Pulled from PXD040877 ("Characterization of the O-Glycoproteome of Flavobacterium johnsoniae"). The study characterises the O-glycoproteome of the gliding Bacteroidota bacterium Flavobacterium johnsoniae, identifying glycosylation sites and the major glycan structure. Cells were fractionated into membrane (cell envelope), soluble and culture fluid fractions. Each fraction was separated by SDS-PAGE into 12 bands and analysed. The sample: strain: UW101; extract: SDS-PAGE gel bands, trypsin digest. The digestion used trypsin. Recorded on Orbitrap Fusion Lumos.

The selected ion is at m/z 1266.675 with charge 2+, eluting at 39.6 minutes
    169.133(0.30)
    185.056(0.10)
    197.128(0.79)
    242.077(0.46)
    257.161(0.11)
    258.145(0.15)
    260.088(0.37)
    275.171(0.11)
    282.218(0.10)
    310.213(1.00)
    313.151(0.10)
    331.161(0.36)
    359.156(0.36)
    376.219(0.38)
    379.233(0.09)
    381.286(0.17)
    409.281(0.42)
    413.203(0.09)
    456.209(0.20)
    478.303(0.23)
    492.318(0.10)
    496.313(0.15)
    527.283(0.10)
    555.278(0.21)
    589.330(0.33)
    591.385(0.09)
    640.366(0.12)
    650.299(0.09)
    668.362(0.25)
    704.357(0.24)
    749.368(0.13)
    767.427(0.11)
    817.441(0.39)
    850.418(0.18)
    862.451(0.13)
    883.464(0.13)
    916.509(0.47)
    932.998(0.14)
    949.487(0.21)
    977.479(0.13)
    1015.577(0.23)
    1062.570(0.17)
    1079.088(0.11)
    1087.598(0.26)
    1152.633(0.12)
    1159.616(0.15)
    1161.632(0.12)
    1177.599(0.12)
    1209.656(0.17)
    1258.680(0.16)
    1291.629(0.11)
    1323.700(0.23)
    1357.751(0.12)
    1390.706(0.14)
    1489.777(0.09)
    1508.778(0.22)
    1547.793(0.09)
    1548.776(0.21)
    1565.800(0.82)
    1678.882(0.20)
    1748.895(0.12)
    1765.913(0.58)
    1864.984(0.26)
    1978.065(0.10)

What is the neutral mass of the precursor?
Mass (neutral) 2531.335 Da, computed as (m/z − 1.00728) × 2.

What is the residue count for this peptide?
It has 25 residues.

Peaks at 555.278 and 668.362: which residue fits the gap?
Subtraction gives 113.084, which matches the residue mass of leucine or isoleucine (L/I) (113.084).

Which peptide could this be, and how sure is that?
DSGVPVIVSIGGQNGHVVLDNVTQK
Conf.: high

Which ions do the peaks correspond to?
310.213	PVI internal
1565.800	y(15)
197.128	VP internal
1765.913	y(17)
916.509	y(8)
242.077	b(3)-H2O
409.281	VPVI internal
817.441	y(7)
376.219	y(3)
260.088	b(3)
331.161	a(4)
359.156	b(4)
589.330	y(5)
169.133	VP-CO internal
1864.984	y(18)
1087.598	y(21)^2
668.362	b(7)
704.357	y(6)
1323.700	b(14)
1015.577	y(9)
1508.778	y(14)
555.278	b(6)
1548.776	y(15)-NH3
456.209	b(5)
1678.882	y(16)
1209.656	b(13)
496.313	PVIVS internal
258.145	y(2)-NH3
932.998	y(18)^2
883.464	y(17)^2
1748.895	y(17)-NH3
640.366	a(7)
1152.633	y(10)
767.427	b(8)
275.171	y(2)
257.161	y(2)-H2O
1978.065	y(19)
527.283	a(6)
185.056	b(2)-H2O
1547.793	y(15)-H2O

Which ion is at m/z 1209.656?
The identity of the m/z 1209.656 peak is b(13): the first 13 residues (DSGVPVIVSIGGQ), charge 1+.

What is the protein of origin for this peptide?
Chitinase ChiA (chiA, A5FB63), residues 1216 to 1240.

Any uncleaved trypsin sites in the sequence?
None were missed.